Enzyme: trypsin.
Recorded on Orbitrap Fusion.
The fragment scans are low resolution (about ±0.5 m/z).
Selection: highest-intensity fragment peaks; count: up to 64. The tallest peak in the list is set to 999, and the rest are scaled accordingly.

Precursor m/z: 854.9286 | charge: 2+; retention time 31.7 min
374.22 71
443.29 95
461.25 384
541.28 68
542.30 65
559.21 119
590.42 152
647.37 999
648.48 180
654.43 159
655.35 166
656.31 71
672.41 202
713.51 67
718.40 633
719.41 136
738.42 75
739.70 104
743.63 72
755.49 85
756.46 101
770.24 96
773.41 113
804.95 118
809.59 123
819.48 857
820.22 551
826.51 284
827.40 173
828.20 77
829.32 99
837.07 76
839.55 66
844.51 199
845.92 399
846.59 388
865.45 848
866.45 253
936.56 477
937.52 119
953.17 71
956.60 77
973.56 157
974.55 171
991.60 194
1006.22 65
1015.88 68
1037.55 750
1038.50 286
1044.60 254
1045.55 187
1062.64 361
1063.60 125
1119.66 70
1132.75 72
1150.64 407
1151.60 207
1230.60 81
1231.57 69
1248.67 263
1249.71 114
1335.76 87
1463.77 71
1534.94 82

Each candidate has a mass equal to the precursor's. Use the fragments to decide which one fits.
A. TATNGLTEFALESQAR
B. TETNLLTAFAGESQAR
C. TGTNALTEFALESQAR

B = TETNLLTAFAGESQAR.

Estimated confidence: secure, 99%
Fragment matches:
374.22: y3
443.29: y4-H2O
461.25: y4
541.28: b5-H2O
559.21: b5
590.42: y5
647.37: y6
648.48: y6 isotope
654.43: b6-H2O
655.35: b6-NH3
656.31: b6-NH3 isotope
672.41: b6
718.40: y7
719.41: y7 isotope
755.49: b7-H2O
756.46: b7-NH3
773.41: b7
826.51: b8-H2O
827.40: b8-H2O isotope
844.51: b8
845.92: precursor-H2O++
865.45: y8
866.45: y8 isotope
936.56: y9
937.52: y9 isotope
973.56: b9-H2O
974.55: b9-NH3
991.60: b9
1037.55: y10
1038.50: y10 isotope
1044.60: b10-H2O
1062.64: b10
1063.60: b10 isotope
1119.66: b11
1132.75: y11-H2O
1150.64: y11
1151.60: y11 isotope
1230.60: b12-H2O
1248.67: b12
1249.71: b12 isotope
1335.76: b13
1463.77: b14
1534.94: b15